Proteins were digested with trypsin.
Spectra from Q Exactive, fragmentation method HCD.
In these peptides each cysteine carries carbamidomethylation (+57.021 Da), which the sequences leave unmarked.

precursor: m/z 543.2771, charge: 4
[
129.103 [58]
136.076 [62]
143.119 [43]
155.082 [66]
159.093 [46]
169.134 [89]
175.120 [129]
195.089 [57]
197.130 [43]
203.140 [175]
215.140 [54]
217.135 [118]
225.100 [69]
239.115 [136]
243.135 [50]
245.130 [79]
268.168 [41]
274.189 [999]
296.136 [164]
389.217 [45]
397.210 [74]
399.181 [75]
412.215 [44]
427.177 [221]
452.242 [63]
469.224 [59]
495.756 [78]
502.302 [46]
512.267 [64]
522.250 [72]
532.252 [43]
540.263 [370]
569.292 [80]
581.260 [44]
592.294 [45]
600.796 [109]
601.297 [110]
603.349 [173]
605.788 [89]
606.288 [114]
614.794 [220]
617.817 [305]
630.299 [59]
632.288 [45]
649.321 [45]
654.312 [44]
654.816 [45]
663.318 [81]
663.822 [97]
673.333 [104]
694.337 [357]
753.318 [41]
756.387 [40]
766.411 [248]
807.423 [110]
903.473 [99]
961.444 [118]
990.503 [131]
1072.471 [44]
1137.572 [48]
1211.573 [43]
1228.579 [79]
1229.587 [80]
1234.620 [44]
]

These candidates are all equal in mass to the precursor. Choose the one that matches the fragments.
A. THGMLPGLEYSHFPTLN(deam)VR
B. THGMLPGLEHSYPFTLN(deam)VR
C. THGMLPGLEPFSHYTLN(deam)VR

The answer is C. Matched b and y ions per candidate: 14 for A, 14 for B and 21 for C.

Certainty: high, 99%
Annotated peaks: 136.076 immonium Y; 155.082 internal-PG; 175.120 y1; 195.089 internal-HG; 197.130 internal-TL-H2O; 215.140 internal-TL; 217.135 internal-PF-CO; 225.100 internal-SH; 239.115 b2; 243.135 internal-LE; 245.130 internal-PF; 268.168 internal-LPG; 274.189 y2; 296.136 b3; 389.217 y3; 397.210 internal-PGLE; 399.181 a4; 412.215 y10 3+; 427.177 b4; 452.242 y7 2+; 469.224 internal-PFSH; 495.756 y8 2+; 502.302 y4; 512.267 a5; 522.250 b5-H2O; 540.263 b5; 569.292 y9 2+; 603.349 y5; 617.817 y10 2+; 632.288 internal-PFSHY; 673.333 y11-H2O 2+; 694.337 b7; 766.411 y6; 807.423 b8; 903.473 y7; 990.503 y8; 1137.572 y9; 1234.620 y10